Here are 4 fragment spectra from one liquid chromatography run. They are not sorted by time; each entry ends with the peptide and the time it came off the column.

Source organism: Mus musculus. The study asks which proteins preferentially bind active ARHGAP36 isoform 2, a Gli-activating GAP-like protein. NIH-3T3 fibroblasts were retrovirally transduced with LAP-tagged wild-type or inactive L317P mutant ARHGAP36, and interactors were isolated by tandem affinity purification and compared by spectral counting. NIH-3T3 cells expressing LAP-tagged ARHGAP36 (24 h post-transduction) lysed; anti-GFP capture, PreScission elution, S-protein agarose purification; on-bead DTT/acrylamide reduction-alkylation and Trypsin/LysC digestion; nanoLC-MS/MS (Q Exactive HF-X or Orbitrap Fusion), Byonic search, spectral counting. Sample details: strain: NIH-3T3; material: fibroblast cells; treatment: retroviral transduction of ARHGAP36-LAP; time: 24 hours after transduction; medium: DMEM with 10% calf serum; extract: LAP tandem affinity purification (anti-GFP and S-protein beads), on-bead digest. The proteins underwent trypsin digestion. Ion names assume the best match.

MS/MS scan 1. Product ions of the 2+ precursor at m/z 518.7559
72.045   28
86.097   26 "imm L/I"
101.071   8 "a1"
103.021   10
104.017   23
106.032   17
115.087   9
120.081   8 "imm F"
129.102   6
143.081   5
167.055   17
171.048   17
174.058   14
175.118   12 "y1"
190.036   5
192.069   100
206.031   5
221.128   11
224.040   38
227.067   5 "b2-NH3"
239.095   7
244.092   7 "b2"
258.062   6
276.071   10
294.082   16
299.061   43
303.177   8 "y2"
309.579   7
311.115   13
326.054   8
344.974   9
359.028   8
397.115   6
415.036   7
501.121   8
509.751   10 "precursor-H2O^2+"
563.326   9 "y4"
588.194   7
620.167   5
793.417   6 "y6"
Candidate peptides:
- QDTEFIQR - 0.98
Elution time: 26.3 minutes

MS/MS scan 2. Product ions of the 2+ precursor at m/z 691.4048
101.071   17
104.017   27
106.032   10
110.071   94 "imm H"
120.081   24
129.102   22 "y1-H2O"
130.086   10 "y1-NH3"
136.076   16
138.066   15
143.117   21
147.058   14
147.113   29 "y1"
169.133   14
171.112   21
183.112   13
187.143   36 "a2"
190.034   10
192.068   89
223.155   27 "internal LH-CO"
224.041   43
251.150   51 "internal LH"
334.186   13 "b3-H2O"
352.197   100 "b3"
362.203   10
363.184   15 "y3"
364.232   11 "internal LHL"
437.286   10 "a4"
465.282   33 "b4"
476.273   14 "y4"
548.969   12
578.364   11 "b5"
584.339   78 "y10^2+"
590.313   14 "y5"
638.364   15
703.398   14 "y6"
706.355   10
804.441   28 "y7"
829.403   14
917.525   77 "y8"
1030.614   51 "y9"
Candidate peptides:
- TLHLLTLNLSEK - 0.99
Elution time: 54.7 minutes

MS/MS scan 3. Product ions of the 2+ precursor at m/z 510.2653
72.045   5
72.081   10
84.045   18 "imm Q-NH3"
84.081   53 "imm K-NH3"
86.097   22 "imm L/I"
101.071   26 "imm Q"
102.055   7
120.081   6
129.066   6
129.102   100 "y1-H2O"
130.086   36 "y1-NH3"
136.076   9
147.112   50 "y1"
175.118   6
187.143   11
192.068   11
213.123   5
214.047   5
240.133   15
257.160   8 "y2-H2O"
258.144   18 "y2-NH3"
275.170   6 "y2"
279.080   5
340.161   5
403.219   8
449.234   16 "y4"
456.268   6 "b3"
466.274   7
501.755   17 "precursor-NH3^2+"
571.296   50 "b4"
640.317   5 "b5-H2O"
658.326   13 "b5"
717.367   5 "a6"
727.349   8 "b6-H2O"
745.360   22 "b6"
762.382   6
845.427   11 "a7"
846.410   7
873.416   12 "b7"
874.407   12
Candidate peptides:
- RLWDSSQK - 0.99
Elution time: 21.3 minutes

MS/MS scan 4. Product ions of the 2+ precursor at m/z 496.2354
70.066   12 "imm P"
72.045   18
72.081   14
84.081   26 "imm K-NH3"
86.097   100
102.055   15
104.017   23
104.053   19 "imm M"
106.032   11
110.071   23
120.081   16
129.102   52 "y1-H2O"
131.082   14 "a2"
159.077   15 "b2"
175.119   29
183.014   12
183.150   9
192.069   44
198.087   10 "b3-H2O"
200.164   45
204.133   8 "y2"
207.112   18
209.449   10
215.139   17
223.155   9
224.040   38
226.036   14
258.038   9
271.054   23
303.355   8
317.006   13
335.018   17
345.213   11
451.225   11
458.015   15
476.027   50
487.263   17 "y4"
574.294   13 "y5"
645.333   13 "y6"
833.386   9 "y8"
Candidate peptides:
- ASGMASPWGK - 0.99
Elution time: 32.0 minutes